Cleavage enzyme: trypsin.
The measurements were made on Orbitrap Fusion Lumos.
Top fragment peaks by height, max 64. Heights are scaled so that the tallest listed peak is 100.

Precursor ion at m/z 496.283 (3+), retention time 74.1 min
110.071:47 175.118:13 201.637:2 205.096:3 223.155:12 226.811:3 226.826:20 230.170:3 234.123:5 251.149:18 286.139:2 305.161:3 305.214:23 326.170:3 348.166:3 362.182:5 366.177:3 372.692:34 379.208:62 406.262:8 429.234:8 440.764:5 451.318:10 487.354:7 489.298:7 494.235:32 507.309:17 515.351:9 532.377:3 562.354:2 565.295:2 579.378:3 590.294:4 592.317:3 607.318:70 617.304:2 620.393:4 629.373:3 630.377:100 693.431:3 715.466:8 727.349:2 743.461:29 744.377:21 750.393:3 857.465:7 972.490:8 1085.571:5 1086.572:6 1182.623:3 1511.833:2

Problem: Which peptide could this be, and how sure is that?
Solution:
- [+304.2071]-PIDLHLDGFR [very strong]

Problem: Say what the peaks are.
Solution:
630.377 → b_3
607.318 → y_5
379.208 → y_3
110.071 → imm(H)
372.692 → y_6^2
494.235 → y_4
743.461 → b_4
305.214 → whole tag
744.377 → y_6
251.149 → int LH
175.118 → y_1
223.155 → int LH-28
515.351 → b_2
972.490 → y_8
715.466 → a_4
429.234 → y_7^2
487.354 → a_2
857.465 → y_7
1086.572 → y_9 M+1
362.182 → y_3-17
440.764 → b_5^2
1085.571 → y_9
590.294 → y_5-17
366.177 → int DLH
305.161 → y_2-17
205.096 → int GF
286.139 → int LDG
727.349 → y_6-17

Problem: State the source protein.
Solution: UDP-N-acetylglucosamine 1-carboxyvinyltransferase (murA, Q6MRK7), residues 119 to 128.

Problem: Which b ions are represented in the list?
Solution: b2, b3, b4 and b5.